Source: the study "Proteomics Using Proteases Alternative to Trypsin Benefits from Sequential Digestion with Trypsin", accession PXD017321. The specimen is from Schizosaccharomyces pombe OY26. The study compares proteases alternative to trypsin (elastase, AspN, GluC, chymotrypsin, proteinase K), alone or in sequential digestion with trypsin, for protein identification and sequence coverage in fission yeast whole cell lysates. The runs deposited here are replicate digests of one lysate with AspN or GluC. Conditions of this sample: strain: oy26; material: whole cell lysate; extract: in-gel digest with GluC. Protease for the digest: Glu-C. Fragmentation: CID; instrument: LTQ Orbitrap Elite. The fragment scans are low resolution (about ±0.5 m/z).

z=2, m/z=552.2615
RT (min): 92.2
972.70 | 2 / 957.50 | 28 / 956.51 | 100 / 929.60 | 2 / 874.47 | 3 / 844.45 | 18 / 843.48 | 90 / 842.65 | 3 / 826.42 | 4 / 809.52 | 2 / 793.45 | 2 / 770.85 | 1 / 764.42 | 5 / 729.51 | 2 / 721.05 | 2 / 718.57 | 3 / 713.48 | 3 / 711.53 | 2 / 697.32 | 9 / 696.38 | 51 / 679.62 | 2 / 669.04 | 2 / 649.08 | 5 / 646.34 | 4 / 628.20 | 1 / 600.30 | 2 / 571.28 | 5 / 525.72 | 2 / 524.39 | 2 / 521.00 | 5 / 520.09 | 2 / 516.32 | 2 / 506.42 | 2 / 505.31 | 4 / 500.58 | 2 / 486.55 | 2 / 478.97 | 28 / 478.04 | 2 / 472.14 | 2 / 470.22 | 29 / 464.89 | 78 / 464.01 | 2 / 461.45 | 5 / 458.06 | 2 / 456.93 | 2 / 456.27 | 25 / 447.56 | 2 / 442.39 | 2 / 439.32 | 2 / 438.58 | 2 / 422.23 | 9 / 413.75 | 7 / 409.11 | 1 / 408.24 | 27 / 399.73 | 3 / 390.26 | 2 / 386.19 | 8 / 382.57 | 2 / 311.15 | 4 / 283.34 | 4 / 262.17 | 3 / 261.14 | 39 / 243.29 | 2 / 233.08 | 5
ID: NDRFYFLE
Chance of being right: 99%
Also possible: none
Chemical formula: C52H70N12O15
Calculated mass: 1102.5084 Da
Share of listed intensity explained: 67%
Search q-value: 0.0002
Species: Schizosaccharomyces pombe
Observed mass: 1102.508 Da
Order taken from the database: N1-D2
Marked peaks:
mz,ion
261.14,y(2)
408.24,y(3)
571.28,y(4)
874.47,y(6)
386.19,b(3)
696.38,b(5)
843.48,b(6)
422.23,b(6)^2
956.51,b(7)
478.97,b(7)^2
826.42,b(6)-NH3
505.31,a(4)
470.22,b(7)-NH3^2 or b(7)-H2O^2
409.11,y(3) isotope
697.32,b(5) isotope
844.45,b(6) isotope
957.50,b(7) isotope